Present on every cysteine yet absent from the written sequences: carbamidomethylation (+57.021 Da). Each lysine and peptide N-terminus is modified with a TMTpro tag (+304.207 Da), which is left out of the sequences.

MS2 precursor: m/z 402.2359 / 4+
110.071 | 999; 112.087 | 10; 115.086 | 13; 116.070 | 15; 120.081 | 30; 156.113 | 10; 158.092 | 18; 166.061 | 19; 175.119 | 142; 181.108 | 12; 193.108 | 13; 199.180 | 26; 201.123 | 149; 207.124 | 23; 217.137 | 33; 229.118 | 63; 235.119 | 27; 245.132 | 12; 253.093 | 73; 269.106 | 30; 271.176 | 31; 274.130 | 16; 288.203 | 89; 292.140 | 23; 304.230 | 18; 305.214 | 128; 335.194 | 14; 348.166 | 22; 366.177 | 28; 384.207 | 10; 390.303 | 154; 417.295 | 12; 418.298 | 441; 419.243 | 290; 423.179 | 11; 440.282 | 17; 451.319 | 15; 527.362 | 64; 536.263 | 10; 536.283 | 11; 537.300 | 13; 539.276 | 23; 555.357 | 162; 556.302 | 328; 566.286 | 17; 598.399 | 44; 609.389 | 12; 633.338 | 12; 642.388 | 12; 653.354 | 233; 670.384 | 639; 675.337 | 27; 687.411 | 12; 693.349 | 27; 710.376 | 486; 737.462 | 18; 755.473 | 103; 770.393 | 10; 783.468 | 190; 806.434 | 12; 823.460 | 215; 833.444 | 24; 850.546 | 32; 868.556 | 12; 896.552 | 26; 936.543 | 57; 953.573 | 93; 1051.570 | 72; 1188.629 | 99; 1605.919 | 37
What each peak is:
175.119	y1 +R
288.203	y2 +L
419.243	y3 +M
556.302	y4 +H
653.354	y5 +P
710.376	y6 +G
823.460	y7 +L
936.543	y8 +L
1051.570	y9 +D
1188.629	y10 +H
418.298	b1 +L
555.357	b2 +H
670.384	b3 +D
783.468	b4 +L
896.552	b5 +L
953.573	b6 +G
158.092	y1-NH3
271.176	y2-NH3
539.276	y4-NH3
693.349	y6-NH3
806.434	y7-NH3
390.303	a1
527.362	a2
642.388	a3
755.473	a4
868.556	a5
1605.919	precursor
201.123	internal DL-CO
207.124	internal PH-CO
217.137	internal ML-CO
229.118	internal DL
235.119	internal PH
245.132	internal ML
253.093	internal HD
269.106	internal HM
292.140	internal GPH
366.177	internal HDL
423.179	internal GPHM
110.071	immonium H
112.087	immonium R-NH3
305.214	intact tag
Candidates, best first:
#1 LHDLLGPHMLR, probability 99%
Matched intensity: 92%

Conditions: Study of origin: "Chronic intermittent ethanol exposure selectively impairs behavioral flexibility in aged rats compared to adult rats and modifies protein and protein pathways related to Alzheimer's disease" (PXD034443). This one is from Rattus norvegicus. Recorded for this sample: material: hippocampus; time: young adult (8 weeks old at start); tmt mix: ethanol gavage and water gavage rats; fraction: 17. Digestion of the proteins employed trypsin. Recorded on Q Exactive HF.